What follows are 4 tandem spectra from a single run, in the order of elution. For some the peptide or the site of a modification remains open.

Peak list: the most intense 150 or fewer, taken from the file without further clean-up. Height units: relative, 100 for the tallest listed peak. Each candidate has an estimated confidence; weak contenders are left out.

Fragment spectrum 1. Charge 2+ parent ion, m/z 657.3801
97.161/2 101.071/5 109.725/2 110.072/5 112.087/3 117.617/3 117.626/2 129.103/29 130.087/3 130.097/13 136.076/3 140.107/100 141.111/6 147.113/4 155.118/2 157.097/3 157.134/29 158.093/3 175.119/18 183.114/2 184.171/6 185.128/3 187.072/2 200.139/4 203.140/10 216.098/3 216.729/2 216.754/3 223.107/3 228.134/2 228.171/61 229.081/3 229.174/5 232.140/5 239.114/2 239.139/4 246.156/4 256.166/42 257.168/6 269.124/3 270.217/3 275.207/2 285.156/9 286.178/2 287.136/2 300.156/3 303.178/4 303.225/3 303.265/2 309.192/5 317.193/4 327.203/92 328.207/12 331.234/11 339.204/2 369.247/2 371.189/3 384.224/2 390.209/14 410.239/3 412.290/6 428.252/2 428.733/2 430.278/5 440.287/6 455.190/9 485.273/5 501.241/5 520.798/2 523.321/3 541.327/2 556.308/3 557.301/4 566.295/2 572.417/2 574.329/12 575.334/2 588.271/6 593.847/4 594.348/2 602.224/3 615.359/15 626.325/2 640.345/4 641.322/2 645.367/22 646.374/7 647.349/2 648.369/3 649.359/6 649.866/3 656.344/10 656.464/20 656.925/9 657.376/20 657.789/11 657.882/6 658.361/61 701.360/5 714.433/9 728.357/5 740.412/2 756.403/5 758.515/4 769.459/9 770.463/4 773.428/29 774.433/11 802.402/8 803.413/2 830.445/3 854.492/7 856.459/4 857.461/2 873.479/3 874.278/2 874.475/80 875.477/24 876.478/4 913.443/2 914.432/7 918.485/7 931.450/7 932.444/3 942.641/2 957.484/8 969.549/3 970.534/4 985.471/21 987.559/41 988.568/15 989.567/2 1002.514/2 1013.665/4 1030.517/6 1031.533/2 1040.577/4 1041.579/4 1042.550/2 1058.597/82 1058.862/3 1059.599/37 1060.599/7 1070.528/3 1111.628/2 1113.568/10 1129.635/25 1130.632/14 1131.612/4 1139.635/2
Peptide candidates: {"K(+56.03)AALTQAK(+56.03)SQR": "90%"}
Modified residues: propionylation on K1 and propionylation on K8 | Chemical formula: C56H100N18O18 | Precursor neutral mass: 1312.746 Da
Interpreted peaks:
327.203: b3
1058.597: y9
874.475: y7
228.171: a2
256.166: b2
987.559: y8
1059.599: y9 M+1
773.428: y6
157.134: a1
1129.635: y10
875.477: y7 M+1
645.367: y5
175.119: y1
988.568: y8 M+1
390.209: y3
1130.632: y10 M+1
574.329: y4
328.207: b3 M+1
774.433: y6 M+1
1060.599: y9 M+2
646.374: y5 M+1
440.287: b4
412.290: a4
257.168: b2 M+1
101.071: Imm-Q
309.192: b3-H2O
756.403: y6-NH3
229.174: a2 M+1
485.273: int. TQAK(+56.03)
876.478: y7 M+2
1041.579: y9-NH3
239.139: b2-NH3
970.534: y8-NH3
303.178: y2
856.459: y7-H2O
557.301: y4-NH3
1040.577: y9-H2O
523.321: b5-H2O
112.087: Imm-R-NH3
185.128: int. AL
216.098: int. SQ
969.549: y8-H2O
158.093: y1-NH3
989.567: y8 M+2
384.224: int. QAK(+56.03)
575.334: y4 M+1
520.798: y9-H2O++
1139.635: b10
286.178: int. ALT
857.461: y7-H2O M+1
1111.628: y10-H2O
428.733: y7-H2O++

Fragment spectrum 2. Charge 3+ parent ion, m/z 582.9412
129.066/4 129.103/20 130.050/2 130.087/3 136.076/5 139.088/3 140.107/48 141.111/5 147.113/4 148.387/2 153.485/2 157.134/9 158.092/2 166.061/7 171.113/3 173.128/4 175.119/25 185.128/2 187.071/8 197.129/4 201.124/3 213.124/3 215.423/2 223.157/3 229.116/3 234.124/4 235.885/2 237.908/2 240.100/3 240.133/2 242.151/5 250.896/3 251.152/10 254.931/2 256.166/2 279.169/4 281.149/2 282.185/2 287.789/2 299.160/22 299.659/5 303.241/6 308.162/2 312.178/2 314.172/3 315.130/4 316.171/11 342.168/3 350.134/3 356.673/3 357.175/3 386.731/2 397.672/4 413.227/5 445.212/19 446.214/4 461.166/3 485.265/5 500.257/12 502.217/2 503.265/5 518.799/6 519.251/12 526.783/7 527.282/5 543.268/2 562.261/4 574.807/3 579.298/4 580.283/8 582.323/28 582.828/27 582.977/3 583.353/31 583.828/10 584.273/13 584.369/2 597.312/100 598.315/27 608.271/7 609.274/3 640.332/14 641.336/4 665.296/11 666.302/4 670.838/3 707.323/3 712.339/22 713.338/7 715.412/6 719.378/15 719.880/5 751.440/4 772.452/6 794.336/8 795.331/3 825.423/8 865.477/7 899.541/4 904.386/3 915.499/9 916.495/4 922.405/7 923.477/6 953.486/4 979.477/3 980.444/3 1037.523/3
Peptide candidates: {"MK(+56.03)EYGEQIDPSTHR": "35%", "something unlisted": "65%"}
Precursor neutral mass: 1745.802 Da
Interpreted peaks:
597.312: y5
598.315: y5 M+1
175.119: y1
712.339: y6
299.160: y5++
445.212: b3
500.257: y4
316.171: b2
665.296: b5
187.071: int. GE
825.423: y7
580.283: y5-NH3
794.336: b6
922.405: b7
608.271: b4
713.338: y6 M+1
136.076: Imm-Y
413.227: y3
242.151: int. QI
299.659: y5++ M+1
446.214: b3 M+1
666.302: b5 M+1
397.672: b6++
579.298: y5-H2O
315.130: int. GEQ
953.486: y8
609.274: b4 M+1
314.172: int. K(+56.03)E
904.386: b7-H2O
357.175: int. QID
356.673: y6++
707.323: y12-H2O++
350.134: int. EYG
312.178: y2
158.092: y1-NH3

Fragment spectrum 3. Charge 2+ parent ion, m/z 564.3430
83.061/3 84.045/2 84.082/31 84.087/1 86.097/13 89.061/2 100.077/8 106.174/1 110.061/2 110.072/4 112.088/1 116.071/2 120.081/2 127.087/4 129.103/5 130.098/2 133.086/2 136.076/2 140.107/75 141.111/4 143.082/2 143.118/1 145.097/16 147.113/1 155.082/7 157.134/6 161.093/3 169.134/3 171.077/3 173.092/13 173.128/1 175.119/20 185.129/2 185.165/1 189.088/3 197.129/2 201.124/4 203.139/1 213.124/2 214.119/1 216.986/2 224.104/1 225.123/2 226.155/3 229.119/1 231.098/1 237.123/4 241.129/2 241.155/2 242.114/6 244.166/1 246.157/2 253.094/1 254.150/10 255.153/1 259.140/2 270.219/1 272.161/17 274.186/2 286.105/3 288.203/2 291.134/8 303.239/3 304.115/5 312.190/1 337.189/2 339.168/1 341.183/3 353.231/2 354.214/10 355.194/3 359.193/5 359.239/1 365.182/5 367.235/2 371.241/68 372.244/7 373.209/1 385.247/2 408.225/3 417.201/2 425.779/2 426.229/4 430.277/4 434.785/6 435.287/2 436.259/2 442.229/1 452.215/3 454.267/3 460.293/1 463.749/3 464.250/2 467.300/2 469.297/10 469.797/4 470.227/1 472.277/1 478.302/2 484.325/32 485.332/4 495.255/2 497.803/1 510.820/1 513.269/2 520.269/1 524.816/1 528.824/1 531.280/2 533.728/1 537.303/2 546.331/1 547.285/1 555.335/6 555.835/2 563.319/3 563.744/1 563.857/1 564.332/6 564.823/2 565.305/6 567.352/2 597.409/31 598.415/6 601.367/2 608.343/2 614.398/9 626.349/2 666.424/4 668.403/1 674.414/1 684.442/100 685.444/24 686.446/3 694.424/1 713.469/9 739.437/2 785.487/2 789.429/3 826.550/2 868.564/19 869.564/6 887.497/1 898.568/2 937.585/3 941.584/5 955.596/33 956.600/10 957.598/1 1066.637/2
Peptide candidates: {"ATSK(+56.03)SLLPVR": "90%"}
Modified residues: propionylation on K4 | Chemical formula: C50H90N14O15 | Precursor neutral mass: 1126.671 Da
Interpreted peaks:
684.442: y6
371.241: y3
955.596: y8
484.325: y4
597.409: y5
685.444: y6 M+1
175.119: y1
868.564: y7
272.161: int. SK(+56.03)
145.097: a2
86.097: Imm-L/I
173.092: b2
469.297: y8-H2O++
254.150: int. SK(+56.03)-H2O
956.600: y8 M+1
354.214: y3-NH3
155.082: b2-H2O
372.244: y3 M+1
869.564: y7 M+1
555.335: prec-H2O++
598.415: y5 M+1
242.114: b3-H2O
434.785: y7++
359.193: int. SK(+56.03)S
485.332: y4 M+1
201.124: int. SL
469.797: y8-H2O++ M+1
666.424: y6-H2O
171.077: int. TS-H2O
341.183: int. SK(+56.03)S-H2O
161.093: int. TS-CO
686.446: y6 M+2
937.585: y8-H2O
189.088: int. TS
169.134: int. PV-CO
555.835: prec-H2O++ M+1
626.349: b6-H2O
274.186: y2
385.247: int. K(+56.03)SL
353.231: y3-H2O
513.269: b5-H2O
367.235: int. K(+56.03)SL-H2O
435.287: y7++ M+1
478.302: y8++
425.779: y7-H2O++
739.437: b7-H2O
531.280: b5
197.129: int. PV
467.300: y4-NH3
957.598: y8 M+2
373.209: int. TSK(+56.03)
244.166: int. SK(+56.03)-CO
112.088: Imm-R-NH3
173.128: int. SL-CO
528.824: y9++
472.277: int. SK(+56.03)SL
255.153: int. SK(+56.03)-H2O M+1

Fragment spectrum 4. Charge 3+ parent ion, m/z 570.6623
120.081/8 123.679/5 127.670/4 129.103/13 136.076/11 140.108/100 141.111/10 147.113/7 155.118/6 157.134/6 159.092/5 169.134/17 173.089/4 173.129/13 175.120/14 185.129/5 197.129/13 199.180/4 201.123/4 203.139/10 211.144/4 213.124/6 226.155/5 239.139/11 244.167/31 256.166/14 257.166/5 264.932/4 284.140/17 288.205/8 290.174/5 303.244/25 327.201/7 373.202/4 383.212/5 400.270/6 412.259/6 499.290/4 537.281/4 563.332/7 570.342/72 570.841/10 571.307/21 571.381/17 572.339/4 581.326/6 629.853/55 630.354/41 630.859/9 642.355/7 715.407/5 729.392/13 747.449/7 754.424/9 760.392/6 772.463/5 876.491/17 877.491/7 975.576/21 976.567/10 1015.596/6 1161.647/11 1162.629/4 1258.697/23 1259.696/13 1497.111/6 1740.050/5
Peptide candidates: {"AK(+56.03)PVPWVEK(+56.03)YRPK": "90%"}
Modified residues: propionylation on K2 and propionylation on K9 | Chemical formula: C83H128N20O19 | Precursor neutral mass: 1708.965 Da
Interpreted peaks:
629.853: y9++
630.354: y9++ M+1
244.167: y2
1258.697: y9
975.576: y7
876.491: y6
256.166: b2
1259.696: y9 M+1
129.103: y1-H2O
136.076: Imm-Y
239.139: b2-NH3
1161.647: y8
630.859: y9++ M+2
877.491: y6 M+1
147.113: y1
747.449: y5
563.332: y4
581.326: y8++
400.270: y3
226.155: y2-H2O
383.212: int. VPW
159.092: Imm-W

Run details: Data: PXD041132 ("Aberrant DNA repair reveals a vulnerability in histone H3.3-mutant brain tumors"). The sample originates from Homo sapiens. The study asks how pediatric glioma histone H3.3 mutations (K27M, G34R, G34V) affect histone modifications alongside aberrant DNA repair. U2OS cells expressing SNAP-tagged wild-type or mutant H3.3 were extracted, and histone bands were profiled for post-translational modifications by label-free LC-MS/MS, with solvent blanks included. The sample: strain: U2OS; material: cells (histone gel bands from total extract). The proteins were cleaved with trypsin. Spectra from Q Exactive HF, fragmentation method HCD.